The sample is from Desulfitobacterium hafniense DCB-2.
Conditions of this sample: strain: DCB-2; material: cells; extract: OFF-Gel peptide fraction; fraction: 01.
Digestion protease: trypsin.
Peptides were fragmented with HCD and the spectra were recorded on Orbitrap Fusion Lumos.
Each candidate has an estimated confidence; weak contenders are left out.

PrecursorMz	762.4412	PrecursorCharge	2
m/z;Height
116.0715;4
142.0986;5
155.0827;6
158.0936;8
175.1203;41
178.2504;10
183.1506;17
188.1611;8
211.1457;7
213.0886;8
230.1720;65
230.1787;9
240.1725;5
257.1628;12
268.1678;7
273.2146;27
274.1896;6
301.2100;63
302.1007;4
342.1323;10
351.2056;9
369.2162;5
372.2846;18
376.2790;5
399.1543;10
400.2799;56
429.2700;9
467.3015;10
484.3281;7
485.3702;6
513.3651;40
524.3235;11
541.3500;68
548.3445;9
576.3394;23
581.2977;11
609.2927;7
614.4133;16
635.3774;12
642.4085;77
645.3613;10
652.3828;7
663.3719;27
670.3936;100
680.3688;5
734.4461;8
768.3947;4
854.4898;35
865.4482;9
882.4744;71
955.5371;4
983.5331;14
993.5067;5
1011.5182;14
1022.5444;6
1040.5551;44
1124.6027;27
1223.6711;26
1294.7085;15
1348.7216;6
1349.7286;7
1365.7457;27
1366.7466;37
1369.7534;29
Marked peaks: 175.1203 is y1 +R; 274.1896 is y2 +V; 484.3281 is y4 +PI; 541.3500 is y5 +G; 670.3936 is y6 +E; 882.4744 is y8 +PD; 1011.5182 is y9 +E; 1124.6027 is y10 +L; 1223.6711 is y11 +V; 301.2100 is b1 +[+229.1629]-A; 400.2799 is b2 +V; 513.3651 is b3 +L; 642.4085 is b4 +E; 854.4898 is b6 +PD; 983.5331 is b7 +E; 1040.5551 is b8 +G; 158.0936 is y1-NH3; 257.1628 is y2-NH3; 467.3015 is y4-NH3; 524.3235 is y5-NH3; 652.3828 is y6-H2O; 768.3947 is y7-NH3; 865.4482 is y8-NH3; 993.5067 is y9-H2O; 1022.5444 is b8-H2O; 273.2146 is a1; 372.2846 is a2; 485.3702 is a3; 614.4133 is a4; 955.5371 is a7; 155.0827 is int GP; 183.1506 is int PI-CO; 211.1457 is int PI; 213.0886 is int PD; 268.1678 is int GPI; 302.1007 is int DEG; 342.1323 is int EPD; 399.1543 is int PDEG; 609.2927 is int PDEGPI; 230.1720 is tag ion
Peptide matches:
- [+229.1629]-AVLEPDEGPIVR	0.99
Modifications: a TMT 6/10/11-plex tag on the N-terminus
Chemical formula: C65[13C]4H115N16[15N]O21
Theoretical neutral mass: 1522.8558 Da
Intensity explained: 77%
Protein match: Hydrogenase large subunit domain protein (Dhaf_0996, B8FYG9)
Position in protein: 62-73
Observed mass: 1522.868 Da
Order taken from the database: P5-D6, P9-I10